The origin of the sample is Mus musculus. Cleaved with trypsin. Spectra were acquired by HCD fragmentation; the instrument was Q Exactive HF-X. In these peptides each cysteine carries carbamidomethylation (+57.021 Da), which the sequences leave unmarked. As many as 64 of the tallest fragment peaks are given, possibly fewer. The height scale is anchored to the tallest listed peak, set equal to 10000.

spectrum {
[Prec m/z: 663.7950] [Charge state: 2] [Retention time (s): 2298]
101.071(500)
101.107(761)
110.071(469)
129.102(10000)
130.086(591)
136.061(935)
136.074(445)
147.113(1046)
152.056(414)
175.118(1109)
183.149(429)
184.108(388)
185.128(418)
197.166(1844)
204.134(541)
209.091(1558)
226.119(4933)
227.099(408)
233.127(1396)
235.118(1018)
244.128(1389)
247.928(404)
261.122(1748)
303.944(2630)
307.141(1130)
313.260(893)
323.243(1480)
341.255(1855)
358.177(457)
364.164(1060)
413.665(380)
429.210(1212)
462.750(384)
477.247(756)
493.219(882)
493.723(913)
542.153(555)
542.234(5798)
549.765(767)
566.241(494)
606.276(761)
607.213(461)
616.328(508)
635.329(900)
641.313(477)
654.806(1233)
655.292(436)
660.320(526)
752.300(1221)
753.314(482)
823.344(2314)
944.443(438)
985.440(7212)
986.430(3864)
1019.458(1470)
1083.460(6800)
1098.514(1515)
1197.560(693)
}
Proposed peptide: DKPYACDICGK (high, 99%)
Modified residues: only the fixed ones | Elemental formula: C55H87N15O19S2 | Calculated mass: 1325.5744 Da | Matched intensity: 46% | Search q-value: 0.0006 | Protein match: Zinc finger protein ubi-d4 (Dpf2, Q61103) | Protein positions: 206-216
Matched peaks: 147.113 = y1 +K; 204.134 = y2 +G; 364.164 = y3 +C; 477.247 = y4 +I; 752.300 = y6 +CD; 823.344 = y7 +A; 1083.460 = y9 +PY; 542.234 = y9^2+; 606.276 = y10^2+ +K; 244.128 = b2 +DK; 129.102 = y1-H2O; 130.086 = y1-NH3; 226.119 = b2-H2O; 227.099 = b2-NH3; 607.213 = PYACD internal; 101.107 = immonium K; 136.074 = immonium Y